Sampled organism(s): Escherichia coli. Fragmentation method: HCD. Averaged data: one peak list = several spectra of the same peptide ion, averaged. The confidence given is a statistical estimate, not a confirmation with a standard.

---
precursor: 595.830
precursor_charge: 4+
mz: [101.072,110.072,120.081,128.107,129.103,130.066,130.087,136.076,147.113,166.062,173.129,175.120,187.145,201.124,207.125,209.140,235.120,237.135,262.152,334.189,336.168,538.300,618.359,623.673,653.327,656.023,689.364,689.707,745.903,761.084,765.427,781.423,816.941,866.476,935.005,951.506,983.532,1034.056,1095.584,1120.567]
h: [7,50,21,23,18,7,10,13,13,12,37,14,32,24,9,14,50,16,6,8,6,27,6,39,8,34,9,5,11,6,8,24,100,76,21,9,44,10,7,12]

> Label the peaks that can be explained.
y1 +R 175.120, y2 +S 262.152, y4 +YI 538.300, y5 +D 653.327, y10 1120.567, y12^2 +TR 689.364, y13^2 +I 745.903, y14^2 +A 781.423, y15^2 +A 816.941, y16^2 +V 866.476, y17^2 +H 935.005, y17^3 623.673, y18^2 +P 983.532, y18^3 656.023, y19^2 +T 1034.056, y19^3 689.707, y21^3 +TI 761.084, b2 +VT 201.124, a2 173.129, internal PH-CO 207.125, internal HV-CO 209.140, internal PH 235.120, internal HV 237.135, internal PHV 334.189, internal TPH 336.168, imm(H) 110.072, imm(Y) 136.076

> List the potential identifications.
* VTITPHVAAITRPAEAVDYISR (confidence 99%)

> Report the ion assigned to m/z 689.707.
At m/z 689.707 the ion is y19^3, which denotes the last 19 residues (TPHVAAITRPAEAVDYISR), charge 3+.